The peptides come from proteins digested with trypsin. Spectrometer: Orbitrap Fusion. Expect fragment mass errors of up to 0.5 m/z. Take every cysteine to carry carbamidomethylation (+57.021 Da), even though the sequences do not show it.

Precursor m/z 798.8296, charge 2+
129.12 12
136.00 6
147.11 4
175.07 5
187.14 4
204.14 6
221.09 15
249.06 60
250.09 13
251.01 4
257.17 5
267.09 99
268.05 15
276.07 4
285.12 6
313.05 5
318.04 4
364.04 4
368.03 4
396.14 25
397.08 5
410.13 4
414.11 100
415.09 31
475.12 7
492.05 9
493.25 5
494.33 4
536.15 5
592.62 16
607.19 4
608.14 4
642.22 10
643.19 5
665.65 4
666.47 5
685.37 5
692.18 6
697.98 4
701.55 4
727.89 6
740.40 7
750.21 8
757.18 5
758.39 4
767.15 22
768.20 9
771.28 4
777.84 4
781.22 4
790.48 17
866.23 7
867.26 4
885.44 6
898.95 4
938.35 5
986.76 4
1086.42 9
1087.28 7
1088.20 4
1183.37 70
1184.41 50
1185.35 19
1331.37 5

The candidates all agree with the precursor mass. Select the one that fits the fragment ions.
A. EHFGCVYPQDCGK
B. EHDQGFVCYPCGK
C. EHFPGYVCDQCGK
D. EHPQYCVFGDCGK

EHFPGYVCDQCGK, labeled C.

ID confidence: high, 99%
Annotated peaks: {"b3": 414.11, "b2": 267.09, "y10": 1183.37, "b2-H2O": 249.06, "y10 iso1": 1184.41, "b3 iso1": 415.09, "b3-H2O": 396.14, "y6": 767.15, "precursor-NH3++": 790.48, "y10++": 592.62, "y1-H2O": 129.12, "y6 iso1": 768.20, "y4": 492.05, "y9": 1086.42, "y6-NH3": 750.21, "y7": 866.23, "y4-NH3": 475.12, "y2": 204.14, "imm Y": 136.00, "y7 iso1": 867.26, "y11++": 665.65, "y1": 147.11, "y3": 364.04, "y5": 607.19}